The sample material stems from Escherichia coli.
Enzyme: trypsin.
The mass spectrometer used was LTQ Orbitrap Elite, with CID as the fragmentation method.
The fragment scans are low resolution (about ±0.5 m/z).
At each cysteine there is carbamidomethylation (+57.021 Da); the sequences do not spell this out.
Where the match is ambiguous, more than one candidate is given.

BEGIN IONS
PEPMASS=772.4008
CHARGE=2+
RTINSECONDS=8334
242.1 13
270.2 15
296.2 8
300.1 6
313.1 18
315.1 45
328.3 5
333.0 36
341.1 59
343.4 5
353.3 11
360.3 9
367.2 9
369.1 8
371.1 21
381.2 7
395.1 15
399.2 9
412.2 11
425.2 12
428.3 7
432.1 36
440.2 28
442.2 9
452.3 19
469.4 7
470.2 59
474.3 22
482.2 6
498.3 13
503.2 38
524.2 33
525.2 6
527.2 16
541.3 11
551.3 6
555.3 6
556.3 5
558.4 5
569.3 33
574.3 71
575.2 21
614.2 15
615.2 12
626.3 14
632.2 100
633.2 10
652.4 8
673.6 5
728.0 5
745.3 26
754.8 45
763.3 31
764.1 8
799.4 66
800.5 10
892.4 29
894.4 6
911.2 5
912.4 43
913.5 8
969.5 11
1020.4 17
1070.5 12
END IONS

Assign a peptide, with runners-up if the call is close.
[Gln->pyro-Glu]-QAVLEQFLGTNGQR
P(correct): 99%

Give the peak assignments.
ion	m/z
y6	632.2
b7	799.4
b8	912.4
b5	524.2
prec-H2O++	763.3
y8	892.4
y7	745.3
y4	474.3
y5	575.2
y9	1020.4
y6-H2O	614.2
b4	395.1
b10	1070.5
b9	969.5
b7 13C	800.5
y6 13C	633.2
a4	367.2
b6	652.4
b8 13C	913.5
b8-H2O	894.4
b5 13C	525.2

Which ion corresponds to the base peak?
m/z 632.2 is labelled y6, which refers to the last 6 residues (GTNGQR), charge 1+.

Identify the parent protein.
Pantothenate kinase (coaA, P0A6I5), residues 73 to 86.

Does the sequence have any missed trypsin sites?
None.